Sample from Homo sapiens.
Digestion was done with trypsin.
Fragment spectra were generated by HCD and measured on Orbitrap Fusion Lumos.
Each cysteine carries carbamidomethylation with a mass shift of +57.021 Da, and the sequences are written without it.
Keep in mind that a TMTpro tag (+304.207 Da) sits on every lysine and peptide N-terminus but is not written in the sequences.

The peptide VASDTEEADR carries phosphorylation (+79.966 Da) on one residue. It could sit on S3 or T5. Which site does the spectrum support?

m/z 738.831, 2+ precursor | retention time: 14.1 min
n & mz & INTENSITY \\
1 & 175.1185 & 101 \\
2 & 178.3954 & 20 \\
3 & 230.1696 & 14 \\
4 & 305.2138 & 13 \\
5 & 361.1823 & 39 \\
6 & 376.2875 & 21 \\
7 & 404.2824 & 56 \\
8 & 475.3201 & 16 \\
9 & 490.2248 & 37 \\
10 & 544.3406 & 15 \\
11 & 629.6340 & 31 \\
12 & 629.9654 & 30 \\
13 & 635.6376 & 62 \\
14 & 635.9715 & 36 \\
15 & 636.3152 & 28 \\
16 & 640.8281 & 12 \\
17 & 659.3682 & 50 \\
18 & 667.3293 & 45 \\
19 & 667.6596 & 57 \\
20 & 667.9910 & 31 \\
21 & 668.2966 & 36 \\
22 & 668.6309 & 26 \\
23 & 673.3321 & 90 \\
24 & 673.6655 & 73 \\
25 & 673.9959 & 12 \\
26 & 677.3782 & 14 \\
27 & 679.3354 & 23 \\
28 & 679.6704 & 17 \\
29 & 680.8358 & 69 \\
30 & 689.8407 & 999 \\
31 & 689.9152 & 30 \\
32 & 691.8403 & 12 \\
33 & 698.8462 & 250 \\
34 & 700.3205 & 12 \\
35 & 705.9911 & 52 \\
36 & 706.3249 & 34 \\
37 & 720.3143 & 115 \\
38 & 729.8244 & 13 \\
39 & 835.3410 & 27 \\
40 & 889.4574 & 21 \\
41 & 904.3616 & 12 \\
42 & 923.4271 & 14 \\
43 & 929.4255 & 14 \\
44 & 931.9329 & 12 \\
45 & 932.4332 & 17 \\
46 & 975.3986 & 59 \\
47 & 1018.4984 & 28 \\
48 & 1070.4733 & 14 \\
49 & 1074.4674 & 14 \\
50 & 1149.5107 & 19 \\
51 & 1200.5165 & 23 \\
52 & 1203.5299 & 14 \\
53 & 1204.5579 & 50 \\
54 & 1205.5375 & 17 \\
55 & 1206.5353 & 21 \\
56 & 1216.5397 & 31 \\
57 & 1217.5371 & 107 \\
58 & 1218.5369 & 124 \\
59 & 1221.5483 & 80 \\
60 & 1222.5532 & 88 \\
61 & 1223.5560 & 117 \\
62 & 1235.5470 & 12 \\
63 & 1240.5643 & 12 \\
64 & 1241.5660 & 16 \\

The peptide is VAS(+79.97)DTEEADR; the site is S3. The ion evidence from y6 at 720.3143 and y7 at 835.3410 matches a modified S3 and not a modification on T5.

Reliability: 99%
Peak assignments: 175.1185: y1; 305.2138: tag ion; 361.1823: y3; 376.2875: a1; 404.2824: b1; 475.3201: b2; 490.2248: y4; 544.3406: b3-H3PO4; 659.3682: b4-H3PO4; 689.8407: p-H3PO4++; 720.3143: y6; 729.8244: p-H2O++; 835.3410: y7; 889.4574: b6-H3PO4; 904.3616: y8-H3PO4; 975.3986: y9-H3PO4; 1018.4984: b7-H3PO4; 1204.5579: b9-H3PO4